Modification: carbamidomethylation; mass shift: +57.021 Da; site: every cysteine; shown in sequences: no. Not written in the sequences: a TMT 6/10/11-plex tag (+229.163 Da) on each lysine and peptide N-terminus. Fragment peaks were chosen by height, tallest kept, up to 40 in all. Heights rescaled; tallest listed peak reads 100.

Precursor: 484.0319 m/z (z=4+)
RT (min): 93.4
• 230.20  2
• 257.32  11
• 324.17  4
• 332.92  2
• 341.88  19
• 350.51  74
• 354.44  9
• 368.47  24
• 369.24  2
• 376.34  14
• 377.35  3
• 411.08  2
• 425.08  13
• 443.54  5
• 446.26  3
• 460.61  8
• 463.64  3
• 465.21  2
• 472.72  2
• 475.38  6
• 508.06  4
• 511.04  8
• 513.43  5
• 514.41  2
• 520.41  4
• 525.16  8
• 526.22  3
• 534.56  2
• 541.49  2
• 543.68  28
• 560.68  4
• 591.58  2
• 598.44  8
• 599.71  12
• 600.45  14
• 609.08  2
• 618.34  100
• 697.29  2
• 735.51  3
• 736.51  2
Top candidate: LVVGHLAEADWHK
Confidence: 0.99
Modified residues: only the fixed ones
Formula: C84[13C]8H143N21[15N]2O22
Backbone bonds with an ion: 7 of 12
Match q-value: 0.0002
Taxon: Homo sapiens
Order taken from the database: L1-G4, E8-D10
Ions assigned:
- 376.34: y1
- 257.32: y2 2+
- 350.51: y3 2+
- 508.06: y6 2+
- 543.68: y7 2+
- 599.71: y8 2+
- 598.44: b4
- 735.51: b5
- 368.47: b5 2+
- 425.08: b6 2+
- 460.61: b7 2+
- 618.34: b10 2+
- 377.35: y1 isotope
- 736.51: b5 isotope

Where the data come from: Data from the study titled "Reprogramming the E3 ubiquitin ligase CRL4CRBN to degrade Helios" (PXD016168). Source organism: Homo sapiens. Sample details: run type: fraction series; strain: Jurkat; material: cells; health: T-cell acute lymphoblastic leukemia cell line; time: 4 hours; tmt channels: vehicle (DMSO) x3, ALV1 1 µM, ALV2 1 µM; fraction: 16. For digestion, trypsin was used. Data were collected with CID fragmentation on Orbitrap Fusion Lumos. Fragments were measured at unit resolution, so match them within 0.5 m/z.